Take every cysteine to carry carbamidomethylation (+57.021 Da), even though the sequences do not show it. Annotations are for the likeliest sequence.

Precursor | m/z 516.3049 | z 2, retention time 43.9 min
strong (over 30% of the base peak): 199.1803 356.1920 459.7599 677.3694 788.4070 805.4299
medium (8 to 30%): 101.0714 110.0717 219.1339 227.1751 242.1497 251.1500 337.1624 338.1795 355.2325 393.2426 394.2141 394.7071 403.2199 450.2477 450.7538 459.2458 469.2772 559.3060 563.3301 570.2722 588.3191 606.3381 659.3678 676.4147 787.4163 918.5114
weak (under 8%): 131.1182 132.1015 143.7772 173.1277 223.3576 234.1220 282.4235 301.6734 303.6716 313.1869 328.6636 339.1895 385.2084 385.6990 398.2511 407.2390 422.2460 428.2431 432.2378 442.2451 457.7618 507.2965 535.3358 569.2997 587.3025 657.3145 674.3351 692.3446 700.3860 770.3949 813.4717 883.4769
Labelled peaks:
y1 132.1015
y2 219.1339
y3 356.1920
y4 469.2772
y5 606.3381
y5(2+) 303.6716
y6 677.3694
y6(2+) 339.1895
y7 805.4299
y7(2+) 403.2199
y8 918.5114
y8(2+) 459.7599
b2 227.1751
b3 355.2325
b5 563.3301
b6 676.4147
b7 813.4717
b7(2+) 407.2390
b8(2+) 450.7538
y3-H2O 338.1795
y5-H2O 588.3191
y6-H2O 659.3678
y7-H2O 787.4163
y7-NH3 788.4070
y7-H2O(2+) 394.2141
y7-NH3(2+) 394.7071
b8-NH3 883.4769
b8-NH3(2+) 442.2451
a2 199.1803
a5 535.3358
prec-H2O(2+) 507.2965
LQ internal 242.1497
HL internal 251.1500
LQA internal 313.1869
QAH internal 337.1624
LQAH internal 450.2477
AHLH internal 459.2458
imm. Q 101.0714
imm. H 110.0717
Suggested sequence: ILQAHLHSL
How sure: 0.99
Modified residues: none
Error: +2.8 ppm
Matched intensity: 88%
Protein match: Cadherin-17 (CDH17, Q12864)
Residues: 2-10
Organism: Homo sapiens
Order taken from the database: none

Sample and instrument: The biological material was derived from Homo sapiens. HLA class I peptidomes were profiled by immunoprecipitation and LC-MS/MS across several cancer cell lines and primary fibroblasts to examine how protein abundance and turnover shape antigen presentation. Peptides from multiple allelic binding specificities were identified, and binding motifs were determined. Conditions of this sample: strain: JY; material: cells; extract: HLA class I bound peptides (immunoprecipitation); method: Q Exactive. Fragmentation = HCD.